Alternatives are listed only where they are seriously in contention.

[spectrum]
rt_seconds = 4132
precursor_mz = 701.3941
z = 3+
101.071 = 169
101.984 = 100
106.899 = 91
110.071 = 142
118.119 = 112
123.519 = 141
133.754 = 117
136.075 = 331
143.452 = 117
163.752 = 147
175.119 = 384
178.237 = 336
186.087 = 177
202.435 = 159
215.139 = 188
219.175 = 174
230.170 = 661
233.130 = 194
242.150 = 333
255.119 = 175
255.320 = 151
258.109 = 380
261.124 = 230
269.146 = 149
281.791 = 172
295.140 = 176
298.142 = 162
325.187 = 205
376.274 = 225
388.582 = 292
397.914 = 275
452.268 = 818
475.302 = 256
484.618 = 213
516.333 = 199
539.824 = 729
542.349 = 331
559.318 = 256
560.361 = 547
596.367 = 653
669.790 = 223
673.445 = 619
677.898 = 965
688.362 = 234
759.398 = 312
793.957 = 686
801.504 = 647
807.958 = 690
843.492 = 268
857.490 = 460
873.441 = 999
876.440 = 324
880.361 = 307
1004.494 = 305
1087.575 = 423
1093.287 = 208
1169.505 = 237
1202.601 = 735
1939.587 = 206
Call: K(+229.16)TTLQVDTLNAELAAER
Posterior probability: 95%
Formula: C87[13C]4H157N24[15N]O31
Monoisotopic mass: 2101.1582 Da
Error: +1.1 ppm
Intensity explained: 32%
Species: Felis catus
Neutral mass: 2101.160 Da
Annotation: Imm-Q (101.071), y1+ (175.119), cleaved tag (230.170), b3-H2O+ (542.349), y5+ (559.318), b3+ (560.361), b4+ (673.445), y6+ (688.362), y7+ (759.398), b5+ (801.504), y8+ (873.441), y10+ (1087.575), y11+ (1202.601)

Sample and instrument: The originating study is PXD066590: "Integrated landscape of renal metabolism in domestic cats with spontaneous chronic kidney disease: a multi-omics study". This one is from Felis catus. Sample conditions: material: kidney medulla. The peptides result from digestion with trypsin. The measurements were made on Orbitrap Fusion Lumos.